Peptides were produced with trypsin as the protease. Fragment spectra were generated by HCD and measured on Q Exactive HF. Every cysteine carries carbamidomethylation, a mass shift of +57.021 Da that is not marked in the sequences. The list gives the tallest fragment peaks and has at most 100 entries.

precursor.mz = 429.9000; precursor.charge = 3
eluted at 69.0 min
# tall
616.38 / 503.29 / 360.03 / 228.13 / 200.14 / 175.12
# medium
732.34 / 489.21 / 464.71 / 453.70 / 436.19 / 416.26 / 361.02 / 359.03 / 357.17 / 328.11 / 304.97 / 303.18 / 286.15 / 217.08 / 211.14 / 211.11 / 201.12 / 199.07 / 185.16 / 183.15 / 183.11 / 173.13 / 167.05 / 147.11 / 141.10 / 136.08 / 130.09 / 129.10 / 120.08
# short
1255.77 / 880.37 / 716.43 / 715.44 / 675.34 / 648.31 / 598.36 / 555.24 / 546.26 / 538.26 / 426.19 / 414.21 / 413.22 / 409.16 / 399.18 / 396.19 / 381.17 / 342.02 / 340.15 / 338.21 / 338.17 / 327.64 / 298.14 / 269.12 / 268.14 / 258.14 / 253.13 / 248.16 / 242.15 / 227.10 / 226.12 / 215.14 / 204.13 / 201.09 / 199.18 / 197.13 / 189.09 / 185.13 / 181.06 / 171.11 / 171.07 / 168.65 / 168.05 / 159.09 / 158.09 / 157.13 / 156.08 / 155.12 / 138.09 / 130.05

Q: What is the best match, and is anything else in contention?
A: NLESEVLSLQR - 99%

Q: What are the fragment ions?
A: 158.09 = y1-NH3 | 175.12 = y1 | 200.14 = a2 | 211.11 = b2-NH3 | 228.13 = b2 | 286.15 = y2-NH3 | 303.18 = y2 | 340.15 = b3-NH3 | 357.17 = b3 | 416.26 = y3 | 426.19 = b4-H2O | 503.29 = y4 | 555.24 = b5-H2O | 598.36 = y5-H2O | 616.38 = y5 | 715.44 = y6

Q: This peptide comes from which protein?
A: Chromosome-associated kinesin KIF4 (Kif4, P33174), residues 564 to 574.

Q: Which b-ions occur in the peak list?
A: b2 and b3.

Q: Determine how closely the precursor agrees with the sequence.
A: Calc. m/z 429.9016, error -3.8 ppm.

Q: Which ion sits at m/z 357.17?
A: That's b3 at m/z 357.17, in other words the first 3 residues (NLE), charge 1+.